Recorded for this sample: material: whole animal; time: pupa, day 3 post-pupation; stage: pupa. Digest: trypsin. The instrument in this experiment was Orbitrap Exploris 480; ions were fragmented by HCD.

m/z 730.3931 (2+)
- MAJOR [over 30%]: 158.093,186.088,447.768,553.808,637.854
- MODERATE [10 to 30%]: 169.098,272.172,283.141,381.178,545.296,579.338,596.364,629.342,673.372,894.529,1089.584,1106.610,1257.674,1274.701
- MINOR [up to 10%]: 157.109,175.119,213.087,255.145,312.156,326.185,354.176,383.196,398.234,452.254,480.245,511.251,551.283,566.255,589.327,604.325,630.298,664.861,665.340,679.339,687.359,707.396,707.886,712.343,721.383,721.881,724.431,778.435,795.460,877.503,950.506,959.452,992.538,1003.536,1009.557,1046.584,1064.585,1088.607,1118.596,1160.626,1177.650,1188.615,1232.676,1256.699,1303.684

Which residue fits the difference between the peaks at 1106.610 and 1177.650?
Difference 71.040, in line with alanine (A) (residue mass 71.037).

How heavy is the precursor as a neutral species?
1458.772 Da = 2 × (m/z − 1.00728).

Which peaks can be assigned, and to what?
637.854 (y(12)(2+)) | 447.768 (y(8)(2+)) | 158.093 (a(2)) | 553.808 (y(10)(2+)) | 186.088 (b(2)) | 1106.610 (y(10)) | 1274.701 (y(12)) | 1089.584 (y(10)-NH3) | 272.172 (y(2)) | 169.098 (int AP) | 596.364 (y(5)) | 894.529 (y(8)) | 1257.674 (y(12)-NH3) | 545.296 (y(10)-NH3(2+)) | 629.342 (y(12)-NH3(2+)) | 673.372 (y(13)(2+)) | 579.338 (y(5)-NH3) | 381.178 (int PAPD) | 283.141 (b(3)) | 175.119 (y(1)) | 795.460 (y(7)) | 721.881 (p-NH3(2+)) | 1188.615 (b(12)) | 354.176 (b(4)) | 778.435 (y(7)-NH3) | 1177.650 (y(11)) | 1160.626 (y(11)-NH3) | 312.156 (int PDV) | 707.396 (y(6)-NH3) | 383.196 (int APDV) | 511.251 (int PDVAQ) | 877.503 (y(8)-NH3) | 589.327 (y(11)(2+)) | 213.087 (int PD) | 480.245 (int PAPDV) | 721.383 (p-H2O(2+)) | 255.145 (a(3)) | 992.538 (y(9)-NH3) | 551.283 (int PAPDVA) | 398.234 (y(7)(2+)) | 1009.557 (y(9)) | 1256.699 (y(12)-H2O) | 326.185 (a(4)) | 1088.607 (y(10)-H2O) | 566.255 (b(6)) | 157.109 (y(1)-H2O) | 664.861 (y(13)-NH3(2+))

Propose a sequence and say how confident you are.
[Carbamidomethyl]-GAPAPDVAQPARPR - 90%

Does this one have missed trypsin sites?
None present.